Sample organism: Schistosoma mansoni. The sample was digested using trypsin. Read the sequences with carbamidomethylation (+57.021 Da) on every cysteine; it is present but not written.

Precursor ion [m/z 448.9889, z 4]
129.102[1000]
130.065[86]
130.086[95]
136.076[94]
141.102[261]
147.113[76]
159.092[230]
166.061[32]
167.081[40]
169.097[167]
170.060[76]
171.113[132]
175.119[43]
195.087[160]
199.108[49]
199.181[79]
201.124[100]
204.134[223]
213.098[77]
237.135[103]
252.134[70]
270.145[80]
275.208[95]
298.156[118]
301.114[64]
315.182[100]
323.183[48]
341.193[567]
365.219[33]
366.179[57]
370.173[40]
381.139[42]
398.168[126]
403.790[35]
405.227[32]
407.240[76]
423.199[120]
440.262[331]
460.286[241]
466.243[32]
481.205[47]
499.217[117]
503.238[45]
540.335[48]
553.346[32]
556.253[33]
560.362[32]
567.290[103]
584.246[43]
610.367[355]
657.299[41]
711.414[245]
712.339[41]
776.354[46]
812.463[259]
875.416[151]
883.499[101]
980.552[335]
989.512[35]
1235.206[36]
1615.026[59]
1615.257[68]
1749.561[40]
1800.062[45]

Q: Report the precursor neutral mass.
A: Neutral mass = 4 × (m/z − 1.00728) = 1791.926 Da.

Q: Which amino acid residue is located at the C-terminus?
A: K, lysine.

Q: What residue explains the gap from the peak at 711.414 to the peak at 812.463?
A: It works out to 101.049, which fits threonine (T) (residue mass 101.048).

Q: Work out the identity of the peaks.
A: y1-H2O (129.102) | y1-NH3 (130.086) | internal-PA-CO (141.102) | y1 (147.113) | imm. W (159.092) | internal-PA (169.097) | a2 (171.113) | internal-HG (195.087) | b2 (199.108) | y2 (204.134) | internal-VH (237.135) | internal-PAT-H2O (252.134) | internal-PAT (270.145) | internal-NGE (301.114) | internal-WK (315.182) | y3-H2O (323.183) | y3 (341.193) | b4 (370.173) | internal-PNGE (398.168) | internal-GLVH (407.240) | y4 (440.262) | b5-H2O (481.205) | b5 (499.217) | y5 (553.346) | internal-PNGEW (584.246) | y6 (610.367) | y7 (711.414) | internal-PNGEWK (712.339) | y8 (812.463) | y9 (883.499) | y10 (980.552)

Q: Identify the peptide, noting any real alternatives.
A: {"TPNGEWKPATTGLVHGK": 0.99}

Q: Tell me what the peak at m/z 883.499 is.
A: You are looking at y9 at m/z 883.499, which corresponds to the last 9 residues (ATTGLVHGK), charge 1+.

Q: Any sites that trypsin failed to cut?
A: No.

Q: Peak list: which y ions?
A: y1, y2, y3, y4, y5, y6, y7, y8, y9 and y10.